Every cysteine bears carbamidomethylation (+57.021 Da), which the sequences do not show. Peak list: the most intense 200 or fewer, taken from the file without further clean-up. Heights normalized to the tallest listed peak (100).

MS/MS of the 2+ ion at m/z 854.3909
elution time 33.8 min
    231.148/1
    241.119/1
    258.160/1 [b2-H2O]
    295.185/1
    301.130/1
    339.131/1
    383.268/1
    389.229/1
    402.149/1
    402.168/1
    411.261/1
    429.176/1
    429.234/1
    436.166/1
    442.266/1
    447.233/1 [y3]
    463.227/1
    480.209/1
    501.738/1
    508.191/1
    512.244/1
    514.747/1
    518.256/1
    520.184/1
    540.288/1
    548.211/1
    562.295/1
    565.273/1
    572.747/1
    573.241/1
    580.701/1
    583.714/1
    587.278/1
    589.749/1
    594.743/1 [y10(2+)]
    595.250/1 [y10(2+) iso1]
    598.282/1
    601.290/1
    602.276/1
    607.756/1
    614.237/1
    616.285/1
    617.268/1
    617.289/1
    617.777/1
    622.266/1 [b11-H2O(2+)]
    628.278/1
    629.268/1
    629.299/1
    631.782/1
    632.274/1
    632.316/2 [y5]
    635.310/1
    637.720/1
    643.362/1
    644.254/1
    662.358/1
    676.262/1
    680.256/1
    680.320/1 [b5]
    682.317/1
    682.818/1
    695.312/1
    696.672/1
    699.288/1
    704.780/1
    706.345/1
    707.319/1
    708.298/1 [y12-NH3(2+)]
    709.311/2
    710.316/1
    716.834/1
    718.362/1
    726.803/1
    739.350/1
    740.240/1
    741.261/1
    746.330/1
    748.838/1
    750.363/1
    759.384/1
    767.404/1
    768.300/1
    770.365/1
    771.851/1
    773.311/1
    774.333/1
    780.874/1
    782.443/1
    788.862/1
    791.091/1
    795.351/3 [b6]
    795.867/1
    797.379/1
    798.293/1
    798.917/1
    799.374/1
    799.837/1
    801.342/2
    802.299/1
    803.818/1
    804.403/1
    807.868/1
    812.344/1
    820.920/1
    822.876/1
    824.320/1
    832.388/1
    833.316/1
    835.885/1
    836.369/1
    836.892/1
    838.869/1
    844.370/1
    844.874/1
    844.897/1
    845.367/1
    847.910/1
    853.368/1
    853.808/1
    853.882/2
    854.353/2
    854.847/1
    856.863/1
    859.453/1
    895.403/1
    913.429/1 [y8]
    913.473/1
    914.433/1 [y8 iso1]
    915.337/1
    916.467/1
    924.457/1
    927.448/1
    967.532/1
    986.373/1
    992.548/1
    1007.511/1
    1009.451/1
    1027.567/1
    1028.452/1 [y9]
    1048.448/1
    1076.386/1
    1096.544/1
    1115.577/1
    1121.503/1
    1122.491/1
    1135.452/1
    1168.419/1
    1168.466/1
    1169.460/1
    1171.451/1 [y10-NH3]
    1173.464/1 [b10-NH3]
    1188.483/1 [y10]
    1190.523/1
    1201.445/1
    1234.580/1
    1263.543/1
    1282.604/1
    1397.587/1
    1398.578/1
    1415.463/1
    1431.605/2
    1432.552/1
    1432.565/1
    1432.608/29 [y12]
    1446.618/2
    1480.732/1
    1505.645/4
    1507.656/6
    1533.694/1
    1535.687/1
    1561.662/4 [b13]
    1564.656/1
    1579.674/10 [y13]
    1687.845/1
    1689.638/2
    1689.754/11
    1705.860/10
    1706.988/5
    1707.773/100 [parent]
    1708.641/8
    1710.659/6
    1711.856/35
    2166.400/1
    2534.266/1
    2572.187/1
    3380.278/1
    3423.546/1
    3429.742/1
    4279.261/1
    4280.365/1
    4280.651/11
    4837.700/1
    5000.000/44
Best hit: KFPFCDGSHNAWNK
Certainty: 99%
PTMs: only the fixed ones | Calculated mass: 1706.7624 Da | Error: +2.9 ppm | Cleavages seen: 8 of 13 | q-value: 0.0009 | Precursor neutral mass: 1706.767 Da

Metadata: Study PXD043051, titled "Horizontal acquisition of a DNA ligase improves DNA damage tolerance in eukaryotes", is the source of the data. The sample was prepared from Adineta vaga. Digestion enzyme: trypsin. Measurements were performed with timsTOF Pro as the instrument.